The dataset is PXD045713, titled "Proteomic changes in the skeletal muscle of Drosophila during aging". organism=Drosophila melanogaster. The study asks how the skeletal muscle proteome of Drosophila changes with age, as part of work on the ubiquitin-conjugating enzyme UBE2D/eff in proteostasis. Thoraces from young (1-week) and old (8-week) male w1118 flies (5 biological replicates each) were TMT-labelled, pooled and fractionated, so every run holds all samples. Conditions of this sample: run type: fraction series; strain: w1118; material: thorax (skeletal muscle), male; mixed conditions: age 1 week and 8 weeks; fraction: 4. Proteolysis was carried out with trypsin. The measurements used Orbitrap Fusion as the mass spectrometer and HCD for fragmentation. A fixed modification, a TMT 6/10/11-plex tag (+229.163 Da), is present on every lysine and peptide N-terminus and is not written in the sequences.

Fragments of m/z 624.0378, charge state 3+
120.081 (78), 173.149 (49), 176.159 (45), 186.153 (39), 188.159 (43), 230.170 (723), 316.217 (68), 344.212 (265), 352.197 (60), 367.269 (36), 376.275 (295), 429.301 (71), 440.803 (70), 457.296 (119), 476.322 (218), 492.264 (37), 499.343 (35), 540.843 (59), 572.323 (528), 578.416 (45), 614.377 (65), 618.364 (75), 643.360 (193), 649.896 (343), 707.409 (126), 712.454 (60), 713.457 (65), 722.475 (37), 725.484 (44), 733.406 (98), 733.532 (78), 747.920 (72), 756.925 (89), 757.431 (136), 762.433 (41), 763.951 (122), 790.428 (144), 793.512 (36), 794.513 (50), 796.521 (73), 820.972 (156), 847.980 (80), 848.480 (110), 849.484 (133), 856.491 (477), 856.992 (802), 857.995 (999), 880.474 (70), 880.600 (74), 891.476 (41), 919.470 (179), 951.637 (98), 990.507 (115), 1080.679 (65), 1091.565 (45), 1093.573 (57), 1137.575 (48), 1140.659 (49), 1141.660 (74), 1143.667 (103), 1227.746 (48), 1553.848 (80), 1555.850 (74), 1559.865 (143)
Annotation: 120.081: imm. F, 230.170: tag ion, 316.217: a1, 344.212: b1, 367.269: y2^2, 376.275: y1, 429.301: a2, 440.803: y3^2, 457.296: b2, 476.322: y4^2, 540.843: y5^2, 572.323: b3, 614.377: y6^2, 618.364: precursor-NH3^3, 643.360: b4, 649.896: y7^2, 707.409: y8^2, 733.532: y2, 747.920: b9^2, 762.433: a5, 763.951: y9^2, 790.428: b5, 880.600: y3, 891.476: a6, 919.470: b6, 951.637: y4, 990.507: b7, 1080.679: y5, 1137.575: b8, 1227.746: y6
Peptide candidates:
* NLDAFEAFKK: 0.99
Modified residues: only the fixed ones
Molecular formula: C79[13C]12H143N16[15N]3O22
Intensity explained: 50%
Protein: Glutamate synthase [NADH] (Glts, M9NFH8)
Position in protein: 906-915
Organism: Drosophila melanogaster
Observed mass: 1869.092 Da